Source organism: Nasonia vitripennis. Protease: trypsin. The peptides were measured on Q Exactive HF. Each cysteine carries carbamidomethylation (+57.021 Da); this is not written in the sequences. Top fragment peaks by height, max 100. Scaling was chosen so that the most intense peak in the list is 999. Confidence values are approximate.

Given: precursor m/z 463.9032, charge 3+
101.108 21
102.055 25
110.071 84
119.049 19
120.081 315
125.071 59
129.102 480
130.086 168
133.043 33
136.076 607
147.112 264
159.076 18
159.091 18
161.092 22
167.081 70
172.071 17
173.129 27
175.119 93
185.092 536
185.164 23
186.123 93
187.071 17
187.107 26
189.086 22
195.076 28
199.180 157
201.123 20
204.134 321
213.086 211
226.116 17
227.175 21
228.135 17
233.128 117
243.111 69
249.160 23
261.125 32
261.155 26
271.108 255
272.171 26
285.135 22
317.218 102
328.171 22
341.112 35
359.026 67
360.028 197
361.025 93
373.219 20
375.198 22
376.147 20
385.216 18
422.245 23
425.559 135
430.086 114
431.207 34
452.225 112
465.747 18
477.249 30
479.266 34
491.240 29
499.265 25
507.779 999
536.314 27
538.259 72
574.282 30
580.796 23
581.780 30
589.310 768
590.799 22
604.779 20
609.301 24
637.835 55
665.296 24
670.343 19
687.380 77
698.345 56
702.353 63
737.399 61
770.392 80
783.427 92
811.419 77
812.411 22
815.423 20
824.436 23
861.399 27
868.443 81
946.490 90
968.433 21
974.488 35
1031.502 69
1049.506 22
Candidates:
1. DPYGNRPLCIGK [99%]
Chemical formula: C60H96N18O18S | Monoisotopic mass: 1388.6871 Da | Explained intensity: 61% | Bonds covered: 10 of 11 | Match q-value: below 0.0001 | From protein: Amidophosphoribosyltransferase (100122121, A0A7M7HC93) | Residues: 241-252 | Protein's organism: Nasonia vitripennis | Observed mass: 1388.688 Da | Order taken from the database: P7-L8
Assignments:
mz,ion
101.108,Imm-K
129.102,y1-H2O
130.086,y1-NH3
133.043,Imm-C(cam)
136.076,Imm-Y
147.112,y1
172.071,GN internal
185.092,a2
186.123,y2-H2O
187.107,y2-NH3
195.076,b2-H2O
204.134,y2
213.086,b2
233.128,PY-CO internal
261.125,PY internal
317.218,y3
328.171,GNR internal
376.147,b3
422.245,y7^2
425.559,y11^3
477.249,y4
479.266,y8^2
499.265,y9-NH3^2
507.779,y9^2
580.796,y10-NH3^2
589.310,y10^2
637.835,y11^2
687.380,y6